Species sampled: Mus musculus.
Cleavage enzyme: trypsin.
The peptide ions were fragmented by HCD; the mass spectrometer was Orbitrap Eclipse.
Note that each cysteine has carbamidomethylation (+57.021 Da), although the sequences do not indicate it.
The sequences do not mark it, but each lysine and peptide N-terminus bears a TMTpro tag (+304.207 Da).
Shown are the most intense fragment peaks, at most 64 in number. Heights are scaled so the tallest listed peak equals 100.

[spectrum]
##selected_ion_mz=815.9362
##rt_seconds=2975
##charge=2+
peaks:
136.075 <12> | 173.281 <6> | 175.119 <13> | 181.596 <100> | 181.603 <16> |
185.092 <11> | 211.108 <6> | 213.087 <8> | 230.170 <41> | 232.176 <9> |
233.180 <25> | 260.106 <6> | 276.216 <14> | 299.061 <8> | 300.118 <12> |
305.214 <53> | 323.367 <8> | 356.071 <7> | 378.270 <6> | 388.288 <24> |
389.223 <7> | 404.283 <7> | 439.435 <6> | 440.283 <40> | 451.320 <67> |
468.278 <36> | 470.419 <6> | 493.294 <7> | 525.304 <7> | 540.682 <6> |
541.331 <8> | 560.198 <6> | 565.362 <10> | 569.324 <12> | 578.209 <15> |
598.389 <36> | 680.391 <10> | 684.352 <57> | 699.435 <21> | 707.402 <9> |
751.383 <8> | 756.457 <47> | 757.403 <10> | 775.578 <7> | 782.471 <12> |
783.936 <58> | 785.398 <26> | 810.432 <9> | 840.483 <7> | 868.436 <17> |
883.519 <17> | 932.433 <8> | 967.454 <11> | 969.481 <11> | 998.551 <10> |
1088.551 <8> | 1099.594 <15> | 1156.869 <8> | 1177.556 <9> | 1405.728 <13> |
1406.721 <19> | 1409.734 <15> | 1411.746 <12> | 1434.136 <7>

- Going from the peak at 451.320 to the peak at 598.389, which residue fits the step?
  The residue mass of phenylalanine (F) is 147.068, which matches the gap of 147.069.

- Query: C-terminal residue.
  It is lysine (K).

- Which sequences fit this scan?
  * YTDTM[Oxidation]TFK | 99%

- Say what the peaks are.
  136.075 is Y immonium | 305.214 is intact tag | 440.283 is a(1) | 451.320 is y(1) | 468.278 is b(1) | 541.331 is a(2) | 569.324 is b(2) | 598.389 is y(2) | 684.352 is b(3) | 699.435 is y(3) | 757.403 is a(4) | 782.471 is y(4)-CH4SO | 783.936 is prec-CH4SO++ | 785.398 is b(4) | 868.436 is b(5)-CH4SO | 883.519 is y(5)-CH4SO | 932.433 is b(5) | 969.481 is b(6)-CH4SO | 998.551 is y(6)-CH4SO | 1099.594 is y(7)-CH4SO

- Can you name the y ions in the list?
  y1, y2 and y3.